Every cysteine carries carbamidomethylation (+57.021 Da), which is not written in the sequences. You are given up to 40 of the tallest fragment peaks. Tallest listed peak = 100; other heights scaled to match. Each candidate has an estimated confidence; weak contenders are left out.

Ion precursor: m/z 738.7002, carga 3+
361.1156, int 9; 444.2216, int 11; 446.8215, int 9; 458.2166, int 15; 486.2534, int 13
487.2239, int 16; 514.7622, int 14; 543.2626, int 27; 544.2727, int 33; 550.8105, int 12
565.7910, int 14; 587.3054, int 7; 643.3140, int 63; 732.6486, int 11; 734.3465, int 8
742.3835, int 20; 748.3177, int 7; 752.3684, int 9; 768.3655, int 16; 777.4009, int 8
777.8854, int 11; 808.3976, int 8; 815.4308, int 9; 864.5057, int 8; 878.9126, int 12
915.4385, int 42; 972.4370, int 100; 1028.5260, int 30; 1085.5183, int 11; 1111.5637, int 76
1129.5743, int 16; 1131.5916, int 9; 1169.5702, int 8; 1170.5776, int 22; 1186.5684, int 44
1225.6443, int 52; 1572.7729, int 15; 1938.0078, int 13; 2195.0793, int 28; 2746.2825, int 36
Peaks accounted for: y10 (972.4370), b10-18 (1111.5637), y7 (643.3140), y12 (1186.5684), b8 (915.4385), int. PEGFL (544.2727), b9 (1028.5260), y11^2 (543.2626), y8 (742.3835), b10 (1129.5743), b7 (768.3655), b8^2 (458.2166), b9^2 (514.7622), y11 (1085.5183), y15^2 (752.3684)
Leading candidate: FHISPEGFLTIN[Deamidated]DVGPADAGR
Certainty: probable, 85%
Chemical formula: C99H148N26O32; Calculated mass: 2213.0753 Da; Explained intensity: 59%; Backbone bonds with an ion: 8 of 20; Residues the ladder does not order: F1-E6, N12-D13, G15-R21

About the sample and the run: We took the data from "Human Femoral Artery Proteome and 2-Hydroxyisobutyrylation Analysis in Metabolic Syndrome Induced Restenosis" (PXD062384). organism=Homo sapiens. Proteins were subjected to digestion with trypsin. Acquisition was done on timsTOF Pro. Charge deconvolution was applied to those fragments whose charge was readable.